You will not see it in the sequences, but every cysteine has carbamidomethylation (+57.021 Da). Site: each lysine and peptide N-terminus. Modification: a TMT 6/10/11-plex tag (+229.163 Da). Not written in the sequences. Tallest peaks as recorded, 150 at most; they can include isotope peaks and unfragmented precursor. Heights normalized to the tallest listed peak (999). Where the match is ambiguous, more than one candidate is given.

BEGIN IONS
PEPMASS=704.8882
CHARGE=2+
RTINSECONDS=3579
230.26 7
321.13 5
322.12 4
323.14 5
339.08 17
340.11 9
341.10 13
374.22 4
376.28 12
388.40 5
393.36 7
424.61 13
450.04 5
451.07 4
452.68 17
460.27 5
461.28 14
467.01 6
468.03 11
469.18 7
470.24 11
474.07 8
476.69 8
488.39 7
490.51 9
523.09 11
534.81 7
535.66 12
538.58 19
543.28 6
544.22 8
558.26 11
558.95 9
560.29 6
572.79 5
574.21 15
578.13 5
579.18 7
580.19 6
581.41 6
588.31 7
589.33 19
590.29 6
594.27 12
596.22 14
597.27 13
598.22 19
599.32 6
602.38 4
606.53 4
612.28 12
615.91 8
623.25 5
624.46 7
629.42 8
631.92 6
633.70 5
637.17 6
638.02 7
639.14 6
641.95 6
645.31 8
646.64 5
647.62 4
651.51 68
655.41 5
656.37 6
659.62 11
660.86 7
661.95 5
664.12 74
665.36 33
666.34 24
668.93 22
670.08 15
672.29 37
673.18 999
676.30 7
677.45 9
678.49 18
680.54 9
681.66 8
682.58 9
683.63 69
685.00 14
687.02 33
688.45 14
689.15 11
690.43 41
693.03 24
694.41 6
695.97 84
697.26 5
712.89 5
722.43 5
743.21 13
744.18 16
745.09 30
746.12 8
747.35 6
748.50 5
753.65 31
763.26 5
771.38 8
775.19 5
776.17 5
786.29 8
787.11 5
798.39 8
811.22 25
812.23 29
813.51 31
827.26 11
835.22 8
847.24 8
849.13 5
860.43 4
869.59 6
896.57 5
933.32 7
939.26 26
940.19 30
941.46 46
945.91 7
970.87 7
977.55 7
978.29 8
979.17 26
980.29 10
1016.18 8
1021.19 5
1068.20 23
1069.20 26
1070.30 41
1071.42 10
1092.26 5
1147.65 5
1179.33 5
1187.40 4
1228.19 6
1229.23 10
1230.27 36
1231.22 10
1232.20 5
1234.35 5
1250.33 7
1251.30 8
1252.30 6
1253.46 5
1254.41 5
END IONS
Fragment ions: 673.18 = b5, 695.97 = prec-H2O++
Potential peptides:
1. SAGEVLM[Oxidation]TISR [very low]
2. APAESSSSSK [very low]
Different peptides fit this precursor.
Precursor neutral mass: 1407.762 Da

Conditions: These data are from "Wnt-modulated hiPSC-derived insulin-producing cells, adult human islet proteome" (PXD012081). Organism of origin: Homo sapiens. Recorded for this sample: run type: fraction series; material: hiPSC-derived pancreatic endocrine cells and adult pancreatic islets (mixed in TMT pool); extract: basic pH reversed-phase peptide fraction. Protease used: trypsin. Mass spectrometer: Orbitrap Fusion. Fragmentation method: CID. Fragment masses are of low resolution, good to about 0.5 m/z.